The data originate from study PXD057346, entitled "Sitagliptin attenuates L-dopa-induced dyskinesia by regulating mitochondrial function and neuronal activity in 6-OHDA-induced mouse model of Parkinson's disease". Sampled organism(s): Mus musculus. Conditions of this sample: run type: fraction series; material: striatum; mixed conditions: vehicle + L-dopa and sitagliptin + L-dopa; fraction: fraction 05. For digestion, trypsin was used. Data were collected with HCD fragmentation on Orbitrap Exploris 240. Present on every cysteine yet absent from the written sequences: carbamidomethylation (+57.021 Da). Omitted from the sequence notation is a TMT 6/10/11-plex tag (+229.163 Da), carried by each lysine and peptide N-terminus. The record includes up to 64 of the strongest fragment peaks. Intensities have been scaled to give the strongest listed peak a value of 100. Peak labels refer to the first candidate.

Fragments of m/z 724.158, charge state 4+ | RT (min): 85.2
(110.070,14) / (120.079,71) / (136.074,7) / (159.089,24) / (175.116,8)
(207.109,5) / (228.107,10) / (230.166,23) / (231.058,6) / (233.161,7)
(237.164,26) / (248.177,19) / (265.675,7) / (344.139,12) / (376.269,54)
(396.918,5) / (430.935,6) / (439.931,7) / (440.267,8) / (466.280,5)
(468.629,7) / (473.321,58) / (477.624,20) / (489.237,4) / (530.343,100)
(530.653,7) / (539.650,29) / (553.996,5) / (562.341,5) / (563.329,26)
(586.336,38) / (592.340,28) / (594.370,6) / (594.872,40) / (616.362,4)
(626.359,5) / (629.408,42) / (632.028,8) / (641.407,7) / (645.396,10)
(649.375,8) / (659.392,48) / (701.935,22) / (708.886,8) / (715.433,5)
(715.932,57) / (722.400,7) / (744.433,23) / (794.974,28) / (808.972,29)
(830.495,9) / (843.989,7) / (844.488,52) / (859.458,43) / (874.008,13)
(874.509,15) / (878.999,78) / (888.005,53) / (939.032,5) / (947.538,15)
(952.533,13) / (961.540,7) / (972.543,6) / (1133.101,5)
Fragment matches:
376.27: y1
473.32: y2
237.16: y2++
530.34: y3
265.68: y3++
629.41: y4
744.43: y5
859.46: y6
972.54: y7
594.87: b4++
396.92: b4+++
659.39: b5++
439.93: b5+++
715.93: b6++
477.62: b6+++
808.97: b7++
539.65: b7+++
844.49: b8++
563.33: b8+++
888.01: b9++
592.34: b9+++
961.54: b10++
1133.10: b13++
879.00: b9-H2O++
952.53: b10-H2O++
231.06: N(+0.98)D internal
344.14: LN(+0.98)D internal
120.08: F immonium
159.09: W immonium
230.17: tag ion
440.27: b5+++ iso1
Possible sequences:
* KKEDELWASFLN(+0.98)DVGPK, probability 0.99
Bonds covered: 13 of 16